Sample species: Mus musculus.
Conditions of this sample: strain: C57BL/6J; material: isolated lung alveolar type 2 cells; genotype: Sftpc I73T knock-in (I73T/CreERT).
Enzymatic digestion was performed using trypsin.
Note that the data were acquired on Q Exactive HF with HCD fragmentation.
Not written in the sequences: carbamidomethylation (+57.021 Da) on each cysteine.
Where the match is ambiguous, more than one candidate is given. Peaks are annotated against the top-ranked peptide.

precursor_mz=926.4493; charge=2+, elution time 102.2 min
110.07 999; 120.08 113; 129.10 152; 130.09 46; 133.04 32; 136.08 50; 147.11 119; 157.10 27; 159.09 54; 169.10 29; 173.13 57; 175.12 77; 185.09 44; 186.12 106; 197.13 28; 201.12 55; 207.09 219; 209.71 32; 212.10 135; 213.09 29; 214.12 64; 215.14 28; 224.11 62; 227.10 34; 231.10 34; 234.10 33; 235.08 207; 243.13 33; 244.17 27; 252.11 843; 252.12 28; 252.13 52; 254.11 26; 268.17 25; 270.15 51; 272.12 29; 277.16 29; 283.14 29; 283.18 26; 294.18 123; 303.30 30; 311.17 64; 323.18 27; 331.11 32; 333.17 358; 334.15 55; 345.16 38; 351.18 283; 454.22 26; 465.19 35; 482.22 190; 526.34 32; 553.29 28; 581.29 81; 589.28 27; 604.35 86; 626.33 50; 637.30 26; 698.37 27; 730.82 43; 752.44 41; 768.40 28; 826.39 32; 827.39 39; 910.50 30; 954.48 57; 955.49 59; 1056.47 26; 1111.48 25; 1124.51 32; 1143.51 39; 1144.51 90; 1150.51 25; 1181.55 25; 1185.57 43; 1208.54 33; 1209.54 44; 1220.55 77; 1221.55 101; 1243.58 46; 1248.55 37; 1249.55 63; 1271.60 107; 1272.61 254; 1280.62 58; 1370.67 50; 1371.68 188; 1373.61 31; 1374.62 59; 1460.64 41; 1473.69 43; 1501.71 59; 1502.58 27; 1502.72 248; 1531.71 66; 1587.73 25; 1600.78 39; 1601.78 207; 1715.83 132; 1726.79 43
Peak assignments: none
Proposed sequence: no peptide assigned
Measured neutral mass: 1850.884 Da